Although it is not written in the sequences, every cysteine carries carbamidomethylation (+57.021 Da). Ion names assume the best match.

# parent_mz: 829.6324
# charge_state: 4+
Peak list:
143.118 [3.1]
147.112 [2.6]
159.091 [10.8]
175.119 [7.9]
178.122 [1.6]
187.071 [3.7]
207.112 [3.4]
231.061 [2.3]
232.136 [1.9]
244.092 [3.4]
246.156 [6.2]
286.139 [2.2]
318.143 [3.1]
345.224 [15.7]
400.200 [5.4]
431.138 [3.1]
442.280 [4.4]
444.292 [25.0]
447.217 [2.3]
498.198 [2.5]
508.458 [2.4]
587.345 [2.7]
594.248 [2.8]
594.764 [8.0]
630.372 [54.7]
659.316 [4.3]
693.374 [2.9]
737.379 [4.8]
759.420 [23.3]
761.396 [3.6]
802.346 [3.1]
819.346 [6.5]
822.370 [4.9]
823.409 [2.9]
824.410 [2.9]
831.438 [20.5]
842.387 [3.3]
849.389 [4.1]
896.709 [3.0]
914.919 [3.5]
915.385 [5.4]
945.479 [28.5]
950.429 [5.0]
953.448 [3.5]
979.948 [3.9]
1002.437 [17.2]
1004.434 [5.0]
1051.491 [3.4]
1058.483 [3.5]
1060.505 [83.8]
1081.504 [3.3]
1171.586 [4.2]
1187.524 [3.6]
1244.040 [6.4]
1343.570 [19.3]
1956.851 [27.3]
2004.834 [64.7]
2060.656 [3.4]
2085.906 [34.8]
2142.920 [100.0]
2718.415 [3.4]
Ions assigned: 2142.92 b23 | 1060.51 y9 | 630.37 y5 | 2085.91 b22 | 945.48 y8 | 1956.85 b21 | 444.29 y4 | 759.42 y6 | 1343.57 b28(2+) | 345.22 y3 | 159.09 imm. W | 175.12 y1 | 246.16 y2 | 950.43 b20(2+) | 187.07 int EG | 244.09 int GEG | 431.14 int DDAE | 231.06 int DD | 286.14 int GID
Peptide call: GGAFEGTLHGPFGHGYGEGAGEGIDDAEWVVAR (prob. 90%)
Intensity explained: 65% | Protein match: EH domain-containing protein 3 (EHD3, Q9NZN3) | Protein's organism: Homo sapiens | Neutral mass: 3314.500 Da | Order not shown by the fragments: G1-A20, D26-A27

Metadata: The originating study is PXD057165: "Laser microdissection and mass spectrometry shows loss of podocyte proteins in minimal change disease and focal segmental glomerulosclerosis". Sample organism: Homo sapiens. The sample: material: kidney glomeruli (laser-microdissected, FFPE biopsy); clinical group: minimal change disease. Enzyme: trypsin. Measurements were performed with Q Exactive as the instrument.